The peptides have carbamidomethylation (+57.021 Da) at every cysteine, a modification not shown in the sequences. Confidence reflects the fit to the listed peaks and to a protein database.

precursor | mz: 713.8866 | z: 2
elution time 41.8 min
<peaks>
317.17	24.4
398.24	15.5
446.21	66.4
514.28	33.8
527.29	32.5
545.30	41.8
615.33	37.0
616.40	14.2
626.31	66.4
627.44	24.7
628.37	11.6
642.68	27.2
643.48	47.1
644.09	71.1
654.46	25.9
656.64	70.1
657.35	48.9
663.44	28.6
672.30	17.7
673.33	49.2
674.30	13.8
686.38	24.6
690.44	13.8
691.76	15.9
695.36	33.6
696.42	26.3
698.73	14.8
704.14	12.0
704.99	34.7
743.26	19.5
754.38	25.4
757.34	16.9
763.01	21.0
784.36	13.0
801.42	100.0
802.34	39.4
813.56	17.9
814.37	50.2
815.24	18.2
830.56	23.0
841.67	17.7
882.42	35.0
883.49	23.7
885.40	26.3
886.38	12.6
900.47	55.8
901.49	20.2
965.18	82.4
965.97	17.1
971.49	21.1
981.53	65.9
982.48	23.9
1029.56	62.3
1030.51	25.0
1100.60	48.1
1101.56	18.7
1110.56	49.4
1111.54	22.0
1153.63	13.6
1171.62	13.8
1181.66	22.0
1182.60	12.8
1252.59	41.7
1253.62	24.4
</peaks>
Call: AALAAEVQQVEAAR
Assignment confidence: firm
Other candidates: none found
Molecular formula: C60H103N19O21; Error: +0.7 ppm; Intensity explained: 54%; Backbone bonds with an ion: 11 of 13; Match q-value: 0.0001; Source protein: Uncharacterized protein (CHLRE_07g336750v5, A0A2K3DKA0); Location: 884-897; Species: Chlamydomonas reinhardtii; Observed mass: 1425.759 Da; Stretches of unproven order: A1-L3
Peak assignments:
- 317.17: y3
- 398.24: b5
- 446.21: y4
- 527.29: b6
- 545.30: y5
- 626.31: b7
- 627.44: b7 13C
- 673.33: y6
- 674.30: y6 13C
- 704.99: prec-H2O++
- 754.38: b8
- 784.36: y7-NH3
- 801.42: y7
- 802.34: y7 13C
- 882.42: b9
- 900.47: y8
- 901.49: y8 13C
- 981.53: b10
- 982.48: b10 13C
- 1029.56: y9
- 1030.51: y9 13C
- 1100.60: y10
- 1101.56: y10 13C
- 1110.56: b11
- 1111.54: b11 13C
- 1153.63: a12 or y11-H2O
- 1171.62: y11
- 1181.66: b12
- 1182.60: b12 13C
- 1252.59: b13
- 1253.62: b13 13C

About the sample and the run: Sample origin: Chlamydomonas reinhardtii. The sample: run type: fraction series; material: whole cells; fraction: 50. The digest was prepared with trypsin. The spectra were recorded with CID fragmentation. Low-resolution MS/MS; allow 0.5 m/z on fragment masses.